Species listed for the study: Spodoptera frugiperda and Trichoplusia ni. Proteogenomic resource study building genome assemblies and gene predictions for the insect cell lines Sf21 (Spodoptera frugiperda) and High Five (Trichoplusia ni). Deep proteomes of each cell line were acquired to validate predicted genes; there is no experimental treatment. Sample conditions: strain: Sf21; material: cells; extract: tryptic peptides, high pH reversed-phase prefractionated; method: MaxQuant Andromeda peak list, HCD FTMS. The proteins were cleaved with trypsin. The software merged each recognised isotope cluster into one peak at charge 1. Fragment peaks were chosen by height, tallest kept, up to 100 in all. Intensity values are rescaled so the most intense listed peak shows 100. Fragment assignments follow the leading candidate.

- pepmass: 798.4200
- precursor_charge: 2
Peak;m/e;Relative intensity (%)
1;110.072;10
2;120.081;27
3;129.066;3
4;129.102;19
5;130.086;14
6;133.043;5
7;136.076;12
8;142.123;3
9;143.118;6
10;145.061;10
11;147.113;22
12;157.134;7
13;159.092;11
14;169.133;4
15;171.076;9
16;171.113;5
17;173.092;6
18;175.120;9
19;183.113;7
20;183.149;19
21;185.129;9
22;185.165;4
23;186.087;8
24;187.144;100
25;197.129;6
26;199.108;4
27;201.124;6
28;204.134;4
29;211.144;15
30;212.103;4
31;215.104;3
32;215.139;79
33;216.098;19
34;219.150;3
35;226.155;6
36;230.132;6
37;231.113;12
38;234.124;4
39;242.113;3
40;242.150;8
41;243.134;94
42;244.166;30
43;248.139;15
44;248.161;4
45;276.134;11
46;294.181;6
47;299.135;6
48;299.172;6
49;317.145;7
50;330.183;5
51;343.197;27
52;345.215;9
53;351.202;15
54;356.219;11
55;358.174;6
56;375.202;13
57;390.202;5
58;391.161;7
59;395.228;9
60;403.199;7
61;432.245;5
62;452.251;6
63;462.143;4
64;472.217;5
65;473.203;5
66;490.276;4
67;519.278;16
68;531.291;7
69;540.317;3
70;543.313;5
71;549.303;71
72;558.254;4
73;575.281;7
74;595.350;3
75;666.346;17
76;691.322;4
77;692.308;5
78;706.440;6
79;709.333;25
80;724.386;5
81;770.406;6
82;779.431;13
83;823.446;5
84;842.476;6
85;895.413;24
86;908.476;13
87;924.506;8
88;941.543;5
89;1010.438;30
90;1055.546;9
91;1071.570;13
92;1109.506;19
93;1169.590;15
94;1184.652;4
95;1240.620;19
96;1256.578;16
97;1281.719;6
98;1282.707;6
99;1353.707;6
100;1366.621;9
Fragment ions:
ion	m/z
immonium F	120.081
y1-H2O	129.102
y1-NH3	130.086
y1	147.113
a2	215.139
y2-H2O	226.155
b2	243.134
y2	244.166
int IAN	299.172
y3	345.215
b3	356.219
int FEL	390.202
int NFE	391.161
y4	432.245
y5	519.278
y6	666.346
y7	779.431
y8	908.476
y9	1055.546
y10	1169.590
y11	1240.620
y12	1353.707
Call: IEIANFELFSSTPK - 99%
Calculated mass: 1594.8243 Da
Error: +0.7 ppm
Share of listed intensity explained: 36%
Cleavages seen: 12 of 13
Measured neutral mass: 1594.825 Da